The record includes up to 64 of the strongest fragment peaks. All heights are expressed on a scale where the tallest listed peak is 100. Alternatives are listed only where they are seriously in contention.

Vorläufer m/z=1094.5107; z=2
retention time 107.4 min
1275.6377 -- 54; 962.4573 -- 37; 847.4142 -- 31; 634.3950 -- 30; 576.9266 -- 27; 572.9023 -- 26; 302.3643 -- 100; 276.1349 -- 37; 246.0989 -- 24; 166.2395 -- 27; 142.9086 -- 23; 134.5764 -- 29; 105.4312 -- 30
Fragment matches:
- 1275.6377: y11
- 962.4573: y8
- 276.1349: b3
- 847.4142: y7
Ranked matches:
1. AFGMDDYLSLLDDSEQQIK (confidence 60%)

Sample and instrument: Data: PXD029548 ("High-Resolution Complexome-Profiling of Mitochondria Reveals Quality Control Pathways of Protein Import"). Biological source: Saccharomyces cerevisiae. Recorded for this sample: material: isolated mitochondria; extract: digitonin-solubilised protein complexes, blue native gel slice; fraction: gel slice 113. The protease used was trypsin. Measured on Orbitrap Exploris 480.